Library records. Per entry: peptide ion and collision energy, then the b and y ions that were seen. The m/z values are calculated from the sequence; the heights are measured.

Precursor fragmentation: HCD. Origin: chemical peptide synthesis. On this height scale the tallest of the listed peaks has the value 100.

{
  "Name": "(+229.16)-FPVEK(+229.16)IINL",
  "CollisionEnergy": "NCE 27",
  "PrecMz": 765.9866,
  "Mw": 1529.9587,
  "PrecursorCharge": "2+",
  "mz_values": [246.145, 359.229, 377.239, 474.291, 530.334, 573.360, 577.871, 586.876, 643.418, 700.439, 702.402, 829.571, 958.613, 1057.682, 1154.735],
  "intensity_values": [2, 1, 100, 2, 8, 4, 12, 30, 80, 50, 7, 7, 3, 1, 53],
  "annotation": ["y2+", "y3+", "b1+", "b2+", "b5++", "b3+", "y8++", "b6++", "b7++", "b8++", "b4+", "y5+", "y6+", "y7+", "y8+"]
}

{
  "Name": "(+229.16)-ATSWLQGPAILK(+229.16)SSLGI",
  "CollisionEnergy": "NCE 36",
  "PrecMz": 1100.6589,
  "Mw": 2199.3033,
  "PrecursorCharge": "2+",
  "mz_values": [301.207, 402.255, 489.287, 675.366, 788.450, 833.529, 863.027, 906.543, 916.509, 946.613, 950.059, 950.559, 973.530, 1006.601, 1035.112, 1059.698, 1141.620, 1227.787, 1254.704, 1284.809, 1412.867, 1525.952],
  "intensity_values": [50, 49, 74, 94, 99, 47, 65, 30, 100, 61, 50, 18, 54, 50, 49, 18, 31, 50, 37, 97, 40, 19],
  "annotation": ["b1+", "b2+", "b3+", "b4+", "b5+", "y6+", "b12++", "b13++", "b6+", "y7+", "b14++", "y16++", "b7+", "b15++", "b16++", "y8+", "b9+", "y10+", "b10+", "y11+", "y12+", "y13+"]
}

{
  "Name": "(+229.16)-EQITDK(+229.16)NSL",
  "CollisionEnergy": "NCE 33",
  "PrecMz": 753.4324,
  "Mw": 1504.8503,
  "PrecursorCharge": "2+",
  "mz_values": [359.213, 487.271, 587.348, 600.355, 644.369, 687.885, 690.435, 701.403, 805.462, 816.430, 906.509, 1019.593, 1147.652],
  "intensity_values": [79, 57, 29, 36, 43, 43, 100, 14, 14, 79, 29, 14, 14],
  "annotation": ["b1+", "b2+", "b6++", "b3+", "b7++", "b8++", "y4+", "b4+", "y5+", "b5+", "y6+", "y7+", "y8+"]
}

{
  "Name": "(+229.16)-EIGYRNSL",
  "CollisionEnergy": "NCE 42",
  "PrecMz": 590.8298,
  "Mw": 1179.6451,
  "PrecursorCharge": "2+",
  "mz_values": [132.102, 219.134, 333.177, 359.213, 424.745, 472.297, 481.766, 489.278, 525.282, 529.318, 652.341, 692.382, 709.363, 822.447, 848.483],
  "intensity_values": [10, 15, 3, 73, 39, 35, 18, 8, 20, 100, 4, 49, 50, 50, 3],
  "annotation": ["y1+", "y2+", "y3+", "b1+", "b5++", "b2+", "b6++", "y4+", "b7++", "b3+", "y5+", "b4+", "y6+", "y7+", "b5+"]
}

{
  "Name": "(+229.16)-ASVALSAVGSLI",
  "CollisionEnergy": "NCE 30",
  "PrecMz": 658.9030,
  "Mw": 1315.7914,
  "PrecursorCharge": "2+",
  "mz_values": [245.186, 487.308, 558.345, 671.429, 758.461, 829.498, 830.498, 928.567, 985.588, 1072.620],
  "intensity_values": [28, 12, 23, 20, 25, 100, 27, 30, 18, 13],
  "annotation": ["y2+", "b3+", "b4+", "b5+", "b6+", "b7+", "y9+", "b8+", "b9+", "b10+"]
}

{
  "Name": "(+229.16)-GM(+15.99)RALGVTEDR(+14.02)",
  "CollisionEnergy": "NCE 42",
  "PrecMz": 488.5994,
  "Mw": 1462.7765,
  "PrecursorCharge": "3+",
  "mz_values": [189.135, 267.630, 287.192, 295.668, 304.162, 416.239, 433.204, 434.227, 465.773, 515.786, 516.297, 534.252, 633.320, 638.332, 690.342, 803.426, 874.463],
  "intensity_values": [100, 1, 6, 2, 52, 1, 11, 2, 2, 18, 8, 36, 10, 2, 43, 11, 11],
  "annotation": ["y1+", "y4++", "b1+", "b3++", "y2+", "b6++", "y3+", "b2+", "b7++", "y9++", "b8++", "y4+", "y5+", "b10++", "y6+", "y7+", "y8+"]
}

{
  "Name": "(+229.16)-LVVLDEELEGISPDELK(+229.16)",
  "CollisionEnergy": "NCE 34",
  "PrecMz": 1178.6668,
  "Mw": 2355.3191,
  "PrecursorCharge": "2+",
  "mz_values": [343.254, 376.276, 442.323, 489.360, 541.391, 618.402, 654.475, 733.429, 769.502, 830.482, 898.545, 917.514, 1027.587, 1030.598, 1087.620, 1140.671, 1216.662, 1269.714, 1326.735, 1329.746, 1439.819, 1458.789, 1526.852, 1587.832, 1702.858, 1738.931, 1815.943, 1915.011],
  "intensity_values": [70, 65, 100, 35, 94, 68, 49, 5, 86, 83, 28, 92, 51, 12, 60, 36, 27, 45, 30, 20, 26, 7, 10, 13, 9, 3, 5, 3],
  "annotation": ["b1+", "y1+", "b2+", "y2+", "b3+", "y3+", "b4+", "y4+", "b5+", "y5+", "b6+", "y6+", "b7+", "y7+", "y8+", "b8+", "y9+", "b9+", "b10+", "y10+", "b11+", "y11+", "b12+", "y12+", "y13+", "b14+", "y14+", "y15+"]
}

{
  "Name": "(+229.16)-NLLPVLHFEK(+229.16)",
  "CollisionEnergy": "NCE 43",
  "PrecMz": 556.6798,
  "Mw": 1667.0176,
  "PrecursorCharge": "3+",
  "mz_values": [344.213, 376.276, 395.226, 451.768, 457.297, 505.318, 508.826, 570.381, 652.387, 667.434, 766.502, 789.446, 879.586, 902.530, 1098.651],
  "intensity_values": [28, 33, 16, 1, 75, 39, 1, 100, 51, 9, 27, 11, 8, 3, 2],
  "annotation": ["b1+", "y1+", "y4++", "y5++", "b2+", "y2+", "b7++", "b3+", "y3+", "b4+", "b5+", "y4+", "b6+", "y5+", "y7+"]
}

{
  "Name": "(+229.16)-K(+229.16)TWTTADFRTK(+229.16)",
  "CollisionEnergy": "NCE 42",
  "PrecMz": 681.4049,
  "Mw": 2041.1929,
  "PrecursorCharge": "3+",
  "mz_values": [294.218, 317.216, 344.742, 376.276, 390.750, 437.781, 477.323, 488.305, 538.829, 574.347, 587.428, 631.861, 677.869, 688.476, 705.395, 728.393, 780.493, 783.446, 874.555, 895.520, 966.557, 975.603, 1076.651, 1147.688, 1168.652, 1262.714, 1354.732, 1455.779],
  "intensity_values": [1, 2, 3, 15, 100, 4, 22, 6, 4, 2, 13, 13, 2, 5, 2, 2, 22, 1, 3, 1, 1, 2, 2, 2, 2, 12, 2, 2],
  "annotation": ["b1++", "y3++", "b2++", "y1+", "y4++", "b3++", "y2+", "b4++", "b5++", "b6++", "b1+", "b7++", "y9++", "b2+", "b8++", "y10++", "y4+", "b9++", "b3+", "y5+", "y6+", "b4+", "b5+", "b6+", "y8+", "b7+", "y9+", "y10+"]
}

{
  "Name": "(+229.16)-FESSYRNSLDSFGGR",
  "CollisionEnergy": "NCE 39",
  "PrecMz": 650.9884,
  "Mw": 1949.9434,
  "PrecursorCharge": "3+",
  "mz_values": [175.119, 232.140, 289.162, 377.239, 436.230, 500.258, 506.281, 523.262, 554.778, 557.280, 593.313, 600.796, 636.310, 638.289, 657.338, 679.826, 680.345, 714.852, 723.342, 751.373, 758.367, 787.863, 831.902, 838.405, 843.409, 860.412, 888.923, 952.448],
  "intensity_values": [31, 3, 9, 12, 11, 17, 19, 100, 2, 5, 17, 5, 5, 28, 5, 2, 33, 59, 16, 12, 16, 6, 3, 31, 11, 12, 8, 14],
  "annotation": ["y1+", "y2+", "y3+", "b1+", "y4+", "b6++", "b2+", "y5+", "y10++", "b7++", "b3+", "b8++", "y11++", "y6+", "b9++", "y12++", "b4+", "b10++", "y13++", "y7+", "b11++", "y14++", "b12++", "y8+", "b5+", "b13++", "b14++", "y9+"]
}

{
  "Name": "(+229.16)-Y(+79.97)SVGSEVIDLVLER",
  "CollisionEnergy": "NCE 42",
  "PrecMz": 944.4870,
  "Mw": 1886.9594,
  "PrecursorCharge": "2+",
  "mz_values": [175.119, 304.162, 417.246, 473.200, 516.314, 560.232, 629.398, 659.300, 716.322, 744.425, 803.354, 857.509, 932.396, 956.578, 1031.465, 1229.674, 1259.576],
  "intensity_values": [82, 10, 11, 32, 10, 29, 100, 23, 15, 14, 12, 9, 47, 10, 14, 11, 22],
  "annotation": ["y1+", "y2+", "y3+", "b1+", "y4+", "b2+", "y5+", "b3+", "b4+", "y6+", "b5+", "y7+", "b6+", "y8+", "b7+", "y11+", "b9+"]
}

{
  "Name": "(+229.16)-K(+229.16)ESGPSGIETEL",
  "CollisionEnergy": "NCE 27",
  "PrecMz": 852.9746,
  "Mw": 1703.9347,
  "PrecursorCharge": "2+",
  "mz_values": [261.145, 362.192, 491.235, 522.808, 551.319, 587.428, 607.861, 672.382, 716.471, 722.906, 787.427, 803.503, 845.425, 860.524, 902.447, 1044.609, 1101.630, 1214.714, 1343.757],
  "intensity_values": [2, 4, 2, 5, 11, 4, 34, 72, 5, 52, 100, 3, 3, 3, 1, 2, 1, 4, 3],
  "annotation": ["y2+", "y3+", "y4+", "b6++", "b7++", "b1+", "b8++", "b9++", "b2+", "b10++", "b11++", "b3+", "y8+", "b4+", "y9+", "b6+", "b7+", "b8+", "b9+"]
}

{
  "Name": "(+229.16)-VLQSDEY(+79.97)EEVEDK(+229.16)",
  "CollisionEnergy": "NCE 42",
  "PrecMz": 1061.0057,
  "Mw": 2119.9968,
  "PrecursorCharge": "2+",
  "mz_values": [329.239, 376.276, 442.323, 491.303, 570.381, 620.345, 657.413, 719.414, 772.440, 848.456, 901.483, 977.499, 1144.512, 1220.529, 1273.555, 1402.598, 1551.630],
  "intensity_values": [100, 85, 47, 25, 29, 20, 7, 12, 27, 7, 12, 5, 2, 1, 2, 2, 1],
  "annotation": ["b1+", "y1+", "b2+", "y2+", "b3+", "y3+", "b4+", "y4+", "b5+", "y5+", "b6+", "y6+", "b7+", "y7+", "b8+", "b9+", "y10+"]
}

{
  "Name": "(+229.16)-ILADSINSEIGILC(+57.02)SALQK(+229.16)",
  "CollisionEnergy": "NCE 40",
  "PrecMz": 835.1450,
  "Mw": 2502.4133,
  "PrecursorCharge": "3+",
  "mz_values": [343.254, 376.276, 456.338, 504.334, 527.375, 617.418, 642.402, 688.456, 729.434, 775.488, 842.518, 935.518, 956.561, 1043.593, 1048.602, 1172.636, 1218.708, 1285.720, 1342.742],
  "intensity_values": [26, 95, 24, 68, 17, 48, 65, 30, 100, 39, 69, 48, 43, 21, 31, 53, 9, 9, 28],
  "annotation": ["b1+", "y1+", "b2+", "y2+", "b3+", "y3+", "b4+", "y4+", "b5+", "y5+", "b6+", "y6+", "b7+", "b8+", "y7+", "b9+", "y9+", "b10+", "b11+"]
}